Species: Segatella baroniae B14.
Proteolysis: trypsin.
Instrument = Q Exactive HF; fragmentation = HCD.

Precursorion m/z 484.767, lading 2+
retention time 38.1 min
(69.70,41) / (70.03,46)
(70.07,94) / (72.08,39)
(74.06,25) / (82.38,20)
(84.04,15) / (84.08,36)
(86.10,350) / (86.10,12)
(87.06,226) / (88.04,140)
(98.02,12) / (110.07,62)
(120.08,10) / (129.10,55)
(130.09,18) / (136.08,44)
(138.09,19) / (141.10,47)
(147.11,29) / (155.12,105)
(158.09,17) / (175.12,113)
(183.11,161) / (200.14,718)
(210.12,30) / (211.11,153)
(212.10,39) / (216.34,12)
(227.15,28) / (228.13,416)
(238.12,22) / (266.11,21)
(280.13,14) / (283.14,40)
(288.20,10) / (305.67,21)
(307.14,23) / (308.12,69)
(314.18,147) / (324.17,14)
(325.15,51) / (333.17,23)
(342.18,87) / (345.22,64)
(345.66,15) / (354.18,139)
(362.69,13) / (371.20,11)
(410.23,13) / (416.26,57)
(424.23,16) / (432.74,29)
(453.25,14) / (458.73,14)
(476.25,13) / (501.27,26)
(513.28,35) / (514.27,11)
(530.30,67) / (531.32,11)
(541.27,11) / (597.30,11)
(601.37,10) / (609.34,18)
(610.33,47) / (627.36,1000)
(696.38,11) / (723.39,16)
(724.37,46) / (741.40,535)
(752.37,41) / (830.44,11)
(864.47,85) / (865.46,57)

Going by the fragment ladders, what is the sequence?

Since the precursor at m/z 484.767 has charge 2+, its neutral mass is 967.519 Da.

Series: y; read from: C-terminus; start: water plus a proton (19.018):
y1 175.12: +156.10 = R
y2 288.20: +113.08 = L/I
y3 345.22: +57.02 = G
y4 416.26: +71.04 = A
y5 530.30: +114.04 = N
y6 627.36: +97.06 = P
y7 741.40: +114.04 = N
Between the last y ion and the whole peptide (MH+): 227.13 = maybe A + R, or L/I + N, or Q + V; order not shown

b ions: N-terminus first, starting mass one proton (1.007):
b2 228.13: +227.12 = maybe A + R, or L/I + N, or Q + V; order not shown
b3 342.18: +114.05 = N

Sequence with mass gaps: <gap 227.12>NPNAGLR. L is written for L/I.

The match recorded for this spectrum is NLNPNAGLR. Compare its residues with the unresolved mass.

227.12 Da is NL, whose residues add up to 227.127.
The peptide's calculated mass is 967.520 Da.

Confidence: confident
Matched peaks: imm. P = 70.07, imm. L/I = 86.10, a1 = 87.06, y1-NH3 = 158.09, y1 = 175.12, a2 = 200.14, b2-H2O = 210.12, b2-NH3 = 211.11, internal NP = 212.10, b2 = 228.13, internal PNA = 283.14, y2 = 288.20, y6-NH3^2 = 305.67, y6^2 = 314.18, b3-H2O = 324.17, b3-NH3 = 325.15, b3 = 342.18, y3 = 345.22, y7-NH3^2 = 362.69, y7^2 = 371.20, y4 = 416.26, internal PNAGL = 453.25, parent-NH3^2 = 476.25, y5-NH3 = 513.28, y5 = 530.30, y6-NH3 = 610.33, y6 = 627.36, y7-NH3 = 724.37, y7 = 741.40